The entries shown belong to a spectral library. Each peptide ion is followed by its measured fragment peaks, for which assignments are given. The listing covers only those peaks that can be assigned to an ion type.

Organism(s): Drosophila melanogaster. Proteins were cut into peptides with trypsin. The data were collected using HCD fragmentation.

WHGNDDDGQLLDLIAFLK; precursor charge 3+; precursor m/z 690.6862
120.0815 <100> (immonium F),
129.1026 <17> (y1-H2O),
130.0868 <10> (y1-NH3),
147.1133 <26> (y1),
260.1974 <14> (y2),
324.1476 <11> (b2),
332.1978 <12> (int. IAF),
342.2034 <18> (int. LLD),
407.2663 <21> (y3),
413.2398 <14> (int. DLIA),
478.3045 <35> (y4),
591.3878 <18> (y5),
673.3901 <12> (y12^2),
704.4731 <15> (y6),
819.5005 <52> (y7),
840.2945 <14> (b7),
932.5873 <39> (y8),
1025.3789 <46> (b9),
1045.6648 <16> (y9),
1138.4574 <19> (b10)
ID confidence: secure, 99%

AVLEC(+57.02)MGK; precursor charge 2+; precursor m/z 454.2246
129.1030 <7> (y1-H2O),
130.0870 <2> (y1-NH3),
133.0437 <4> (immonium C(cam)),
143.1186 <100> (a2),
147.1135 <3> (y1),
171.1136 <33> (b2),
185.1657 <4> (int. VL-CO),
186.1245 <2> (y2-H2O),
204.1352 <12> (y2),
213.1604 <2> (int. VL),
215.1400 <7> (int. LE-CO),
243.1350 <7> (int. LE),
264.0844 <2> (int. C(+57.02)M-CO),
272.0710 <2> (int. EC(+57.02)-H2O),
284.1979 <2> (b3),
290.0818 <3> (int. EC(+57.02)),
292.0793 <3> (int. C(+57.02)M),
335.1760 <13> (y3),
349.1014 <3> (int. C(+57.02)MG),
369.1709 <3> (y6^2),
403.1125 <2> (int. EC(+57.02)M-H2O),
403.1663 <17> (int. LEC(+57.02)),
421.1218 <2> (int. EC(+57.02)M),
477.1969 <1> (y4-H2O),
478.1788 <2> (y4-NH3),
495.2076 <34> (y4),
534.2086 <2> (int. LEC(+57.02)M),
606.2407 <9> (y5-H2O),
624.2507 <35> (y5),
719.3248 <1> (y6-H2O),
737.3355 <85> (y6),
836.4039 <3> (y7)
ID confidence: secure, 99%

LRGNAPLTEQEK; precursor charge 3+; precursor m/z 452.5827
101.0718 <4> (immonium Q),
102.0558 <4> (immonium E),
129.1030 <30> (y1-H2O),
130.0870 <9> (y1-NH3),
147.1136 <15> (y1),
248.1376 <4> (b5-NH3^2),
258.1459 <9> (y2-H2O),
276.1567 <7> (y2),
296.6652 <5> (b6-NH3^2),
305.1784 <9> (b6^2),
359.1583 <4> (int. TEQ),
386.2050 <6> (y3-H2O),
387.1890 <9> (y3-NH3),
404.2166 <6> (y3),
413.7203 <5> (y7-H2O^2),
422.7263 <6> (y7^2),
441.2591 <22> (b4),
484.3014 <39> (a5),
495.2687 <5> (b5-NH3),
512.2965 <100> (b5),
515.2486 <5> (y4-H2O),
533.2596 <11> (y4),
634.3074 <54> (y5),
694.4386 <5> (a7),
722.4338 <7> (b7),
729.3811 <6> (y6-H2O),
747.3914 <19> (y6),
826.4322 <5> (y7-H2O),
844.4467 <9> (y7)
ID confidence: secure, 99%

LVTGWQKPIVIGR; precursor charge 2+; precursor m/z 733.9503
101.0718 <4> (immonium Q),
159.0923 <15> (immonium W),
175.1198 <9> (y1),
185.1656 <33> (a2),
213.1607 <19> (b2),
232.1415 <15> (y2),
244.1086 <5> (int. GW),
257.1612 <4> (int. QK),
310.2141 <3> (int. PIV),
314.2091 <3> (b3),
315.1463 <8> (int. WQ),
345.1572 <12> (int. TGW),
345.2259 <10> (y3),
353.2196 <6> (b4-H2O),
371.2304 <6> (b4),
372.1686 <3> (int. GWQ),
444.2935 <6> (y4),
473.2161 <10> (int. TGWQ),
529.3140 <10> (a5),
548.8376 <4> (y9^2),
557.3112 <6> (b5),
557.3801 <3> (y5),
577.3481 <11> (y10^2),
627.8724 <32> (y11^2),
654.4326 <100> (y6),
677.4063 <6> (y12^2),
685.3697 <7> (b6),
724.9415 <4> (p-H2O^2),
782.5284 <41> (y7),
893.5657 <5> (y8-NH3),
910.5892 <40> (y8),
1096.6687 <9> (y9),
1153.6879 <16> (y10),
1254.7367 <28> (y11)
ID confidence: secure, 99%